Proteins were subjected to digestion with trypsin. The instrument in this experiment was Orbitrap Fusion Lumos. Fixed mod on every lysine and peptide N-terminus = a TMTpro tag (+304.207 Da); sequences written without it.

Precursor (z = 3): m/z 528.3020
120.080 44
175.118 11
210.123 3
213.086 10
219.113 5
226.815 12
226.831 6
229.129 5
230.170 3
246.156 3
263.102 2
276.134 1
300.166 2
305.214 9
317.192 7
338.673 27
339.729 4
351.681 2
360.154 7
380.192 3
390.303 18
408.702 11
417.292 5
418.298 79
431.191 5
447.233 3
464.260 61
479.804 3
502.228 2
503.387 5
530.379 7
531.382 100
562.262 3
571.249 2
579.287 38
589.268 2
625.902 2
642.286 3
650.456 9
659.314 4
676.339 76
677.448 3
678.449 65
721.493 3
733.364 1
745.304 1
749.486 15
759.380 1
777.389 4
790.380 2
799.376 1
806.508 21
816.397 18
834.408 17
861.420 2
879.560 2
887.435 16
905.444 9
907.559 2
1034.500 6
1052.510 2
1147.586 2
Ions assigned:
175.118  y1 +R
246.156  y2 +A
317.192  y3 +A
464.260  y4 +F
579.287  y5 +D
676.339  y6 +P
338.673  y6^2
777.389  y7 +T
834.408  y8 +G
905.444  y9 +A
1052.510  y10 +F
418.298  b1 +I
531.382  b2 +I
678.449  b3 +F
749.486  b4 +A
806.508  b5 +G
907.559  b6 +T
229.129  y2-NH3
300.166  y3-NH3
447.233  y4-NH3
562.262  y5-NH3
659.314  y6-NH3
759.380  y7-H2O
380.192  y7-H2O^2
816.397  y8-H2O
408.702  y8-H2O^2
887.435  y9-H2O
1034.500  y10-H2O
1147.586  y11-H2O
390.303  a1
503.387  a2
650.456  a3
721.493  a4
879.560  a6
213.086  int PD
219.113  int FA
263.102  int DF
276.134  int FAG
360.154  int PDF
431.191  int PDFA
502.228  int PDFAA
120.080  imm(F)
305.214  whole tag
Ranked matches:
- IIFAGTPDFAAR, probability 0.99
Theoretical neutral mass: 1581.8840 Da; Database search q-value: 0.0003; Precursor neutral mass: 1581.884 Da